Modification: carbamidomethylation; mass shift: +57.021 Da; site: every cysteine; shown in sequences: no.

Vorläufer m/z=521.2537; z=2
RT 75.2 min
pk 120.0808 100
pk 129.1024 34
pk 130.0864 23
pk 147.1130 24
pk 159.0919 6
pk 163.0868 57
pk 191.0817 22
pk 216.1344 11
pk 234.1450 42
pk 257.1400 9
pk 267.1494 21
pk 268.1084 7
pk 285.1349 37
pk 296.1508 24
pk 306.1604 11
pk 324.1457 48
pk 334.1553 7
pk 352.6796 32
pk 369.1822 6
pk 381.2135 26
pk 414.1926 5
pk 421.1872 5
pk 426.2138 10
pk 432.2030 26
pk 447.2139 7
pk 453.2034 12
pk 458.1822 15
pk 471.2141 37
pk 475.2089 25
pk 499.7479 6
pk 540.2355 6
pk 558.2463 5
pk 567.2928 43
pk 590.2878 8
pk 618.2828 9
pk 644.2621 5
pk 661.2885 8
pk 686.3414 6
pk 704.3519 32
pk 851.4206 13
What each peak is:
- F immonium, 120.0808
- y1-H2O, 129.1024
- y1-NH3, 130.0864
- y1, 147.1130
- W immonium, 159.0919
- a1, 163.0868
- b1, 191.0817
- y2-H2O, 216.1344
- y2, 234.1450
- FH-CO internal, 257.1400
- FH internal, 285.1349
- HW-CO internal, 296.1508
- WF-CO internal, 306.1604
- HW internal, 324.1457
- WF internal, 334.1553
- y5++, 352.6796
- y3, 381.2135
- WFS internal, 421.1872
- y6++, 426.2138
- a3, 447.2139
- FHW internal, 471.2141
- b3, 475.2089
- HWFS internal, 558.2463
- y4, 567.2928
- FHWF internal, 618.2828
- b4, 661.2885
- y5-H2O, 686.3414
- y5, 704.3519
- y6, 851.4206
Best match: [Carbamyl]-FFHWFSK (near certain, 99%)
Modifications: carbamylation on the N-terminus | Chemical formula: C54H64N12O10 | Calculated mass: 1040.4868 Da | Mass error: +5.8 ppm | Explained intensity: 86% | Protein match: DNA dC->dU-editing enzyme APOBEC-3G (APOBEC3G, Q9HC16) | Residues: 70-76 | Organism: Homo sapiens | Precursor neutral mass: 1040.493 Da

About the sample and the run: Sample species: Homo sapiens. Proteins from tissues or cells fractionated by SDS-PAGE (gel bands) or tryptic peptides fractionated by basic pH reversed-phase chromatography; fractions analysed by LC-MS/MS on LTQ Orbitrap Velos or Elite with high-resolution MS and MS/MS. Sample conditions: clinical group: histologically normal; time: adult; material: natural killer cells; extract: basic reversed-phase peptide fractionation; method: basic reversed-phase fractionation, LTQ Orbitrap Elite; fraction: 16. Enzyme used for proteolysis: trypsin. Peptides were fragmented with HCD.